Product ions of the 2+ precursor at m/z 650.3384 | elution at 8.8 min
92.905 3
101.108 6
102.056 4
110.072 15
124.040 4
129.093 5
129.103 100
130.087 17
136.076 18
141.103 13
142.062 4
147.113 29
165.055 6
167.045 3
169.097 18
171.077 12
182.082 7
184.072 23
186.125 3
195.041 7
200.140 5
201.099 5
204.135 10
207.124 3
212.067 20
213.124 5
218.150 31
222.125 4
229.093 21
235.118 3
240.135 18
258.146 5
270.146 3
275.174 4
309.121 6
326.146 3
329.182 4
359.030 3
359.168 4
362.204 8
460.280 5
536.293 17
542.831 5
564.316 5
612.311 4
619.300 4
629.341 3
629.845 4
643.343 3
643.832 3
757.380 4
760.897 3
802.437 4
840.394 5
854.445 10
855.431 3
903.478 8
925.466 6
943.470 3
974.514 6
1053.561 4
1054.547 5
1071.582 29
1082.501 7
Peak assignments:
- y1-H2O, 129.10
- y2, 218.15
- y1, 147.11
- y10, 1071.58
- b2, 229.09
- b2-NH3, 212.07
- y1-NH3, 130.09
- y10 2+, 536.29
- y8, 903.48
- y9, 974.51
- b3-NH3, 309.12
- immonium K, 101.11
- a2, 201.10
- y10-NH3, 1054.55
- y2-H2O, 200.14
- y4, 460.28
- b8, 840.39
- immonium E, 102.06
- y10-H2O, 1053.56
- internal PATARD, 612.31
- y7, 802.44
- y3-H2O, 329.18
- b3, 326.15
- internal PAT, 270.15
Top candidate: NNPATARDIEAK
ID confidence: 99%
Next best: none found
Modified residues: none; Formula: C53H90N18O20; Theoretical neutral mass: 1298.6579 Da; Backbone bonds with an ion: 7 of 11; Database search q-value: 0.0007; Source protein: Protein RecA (recA, A0A0K2GE94); Location: 313-324; Species: Nitrospira moscoviensis; Measured neutral mass: 1298.662 Da

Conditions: Source organism: Nitrospira moscoviensis. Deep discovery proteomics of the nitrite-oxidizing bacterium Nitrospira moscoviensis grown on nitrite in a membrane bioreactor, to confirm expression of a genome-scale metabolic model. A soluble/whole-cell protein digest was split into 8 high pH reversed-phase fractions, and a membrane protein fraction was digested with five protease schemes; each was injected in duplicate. Conditions of this sample: strain: M-1; genome: NZ_CP011801.1; material: cells; medium: NOB mineral salts medium with nitrite; setting: membrane bioreactor, steady state; extract: membrane protein fraction (DDM solubilised). Proteolysis: trypsin. MS/MS acquired on Q Exactive.